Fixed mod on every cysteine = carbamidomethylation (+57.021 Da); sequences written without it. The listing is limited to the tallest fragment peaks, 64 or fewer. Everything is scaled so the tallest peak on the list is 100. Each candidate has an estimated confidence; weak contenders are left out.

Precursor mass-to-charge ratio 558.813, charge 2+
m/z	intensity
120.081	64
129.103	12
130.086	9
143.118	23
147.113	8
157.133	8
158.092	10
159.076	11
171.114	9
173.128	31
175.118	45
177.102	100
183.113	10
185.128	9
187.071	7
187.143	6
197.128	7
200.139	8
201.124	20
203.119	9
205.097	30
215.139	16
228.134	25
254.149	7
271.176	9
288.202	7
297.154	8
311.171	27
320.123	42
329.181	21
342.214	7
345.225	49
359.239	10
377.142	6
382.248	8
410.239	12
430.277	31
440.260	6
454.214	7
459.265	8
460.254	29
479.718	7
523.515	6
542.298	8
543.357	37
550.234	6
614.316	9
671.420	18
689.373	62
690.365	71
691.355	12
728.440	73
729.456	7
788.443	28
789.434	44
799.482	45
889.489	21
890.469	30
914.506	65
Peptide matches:
1) GGLTVMVNGIR [99%]
Modified residues: none; Elemental formula: C47H85N15O14S; Calculated monoisotopic mass: 1115.6121 Da; Bond coverage: 7 of 10; Protein: 30S ribosomal protein S1 (rpsA, Q1LQG8); Organism: Cupriavidus metallidurans; Measured neutral mass: 1115.611 Da
Ions assigned: {"175.118": "y1", "288.202": "y2", "345.225": "y3", "459.265": "y4", "689.373": "y6", "788.443": "y7", "889.489": "y8", "228.134": "b3", "329.181": "b4", "158.092": "y1-NH3", "271.176": "y2-NH3", "311.171": "b4-H2O", "410.239": "b5-H2O", "200.139": "a3"}
Apparently also in the isolation window: GFDAGQIAALR, 2+, precursor 559.80. Ions: b2 205.097, b3 320.123, y3 359.239, y4 430.277, y5 543.357, y6 671.420, y7 728.440, y9 914.506

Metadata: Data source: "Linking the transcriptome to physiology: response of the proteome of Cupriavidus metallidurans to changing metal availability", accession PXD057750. Taxon: Cupriavidus metallidurans CH34. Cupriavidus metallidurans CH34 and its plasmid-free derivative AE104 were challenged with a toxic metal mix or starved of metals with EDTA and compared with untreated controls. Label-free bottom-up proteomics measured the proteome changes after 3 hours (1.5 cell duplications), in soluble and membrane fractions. The sample: medium: Tris-buffered mineral salt medium with sodium gluconate. Cleavage enzyme: trypsin. Instrument: Orbitrap Exploris 480 (fragmentation by HCD).